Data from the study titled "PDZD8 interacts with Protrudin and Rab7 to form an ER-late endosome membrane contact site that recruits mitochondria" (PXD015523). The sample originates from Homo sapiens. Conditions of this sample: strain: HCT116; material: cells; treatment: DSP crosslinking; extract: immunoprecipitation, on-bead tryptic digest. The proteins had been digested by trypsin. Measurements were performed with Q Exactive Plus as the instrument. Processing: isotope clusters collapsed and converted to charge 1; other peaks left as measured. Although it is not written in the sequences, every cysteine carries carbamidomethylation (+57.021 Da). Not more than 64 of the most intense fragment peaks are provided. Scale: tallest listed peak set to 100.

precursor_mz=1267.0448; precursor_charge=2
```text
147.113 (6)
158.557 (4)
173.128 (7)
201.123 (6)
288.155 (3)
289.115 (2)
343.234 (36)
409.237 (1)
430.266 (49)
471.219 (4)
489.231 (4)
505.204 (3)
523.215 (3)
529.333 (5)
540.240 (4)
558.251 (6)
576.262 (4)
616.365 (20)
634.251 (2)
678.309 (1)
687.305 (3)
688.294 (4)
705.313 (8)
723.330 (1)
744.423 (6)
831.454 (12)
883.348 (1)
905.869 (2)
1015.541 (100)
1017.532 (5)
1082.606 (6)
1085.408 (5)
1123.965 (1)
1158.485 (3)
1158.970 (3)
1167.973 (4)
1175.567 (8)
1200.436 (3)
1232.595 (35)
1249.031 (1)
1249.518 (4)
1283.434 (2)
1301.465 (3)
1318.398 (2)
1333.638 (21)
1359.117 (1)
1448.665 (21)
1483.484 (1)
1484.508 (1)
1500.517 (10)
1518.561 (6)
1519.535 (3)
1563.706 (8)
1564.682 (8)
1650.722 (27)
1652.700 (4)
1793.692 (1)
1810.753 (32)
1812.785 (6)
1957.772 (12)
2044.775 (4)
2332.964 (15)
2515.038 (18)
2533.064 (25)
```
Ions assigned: 147.113: y1 +K, 343.234: y3 +PV, 430.266: y4 +S, 529.333: y5 +V, 616.365: y6 +S, 744.423: y7 +Q, 831.454: y8 +S, 1015.541: y10 +PS, 1175.567: y11 +C, 1232.595: y12 +G, 1333.638: y13 +T, 1448.665: y14 +D, 1563.706: y15 +D, 1650.722: y16 +S, 1810.753: y17 +C, 2332.964: y22, 201.123: b2 +TV, 288.155: b3 +S, 489.231: b5 +SN, 576.262: b6 +S, 723.330: b7 +F, 1085.408: b10 +CSD, 1200.436: b11 +D, 471.219: b5-H2O, 558.251: b6-H2O, 705.313: b7-H2O, 173.128: a2, 2533.064: parent, 289.115: int. SSN
Ranked matches: {"TVSSNSFCSDDTGCPSSQSVSPVK": "secure, 99%"}
PTMs: only the fixed ones
Formula: C101H161N29O43S2
Matched intensity: 78%
Cleavages seen: 19 of 23
Source protein: Syntabulin (SYBU, Q9NX95)
Organism: Homo sapiens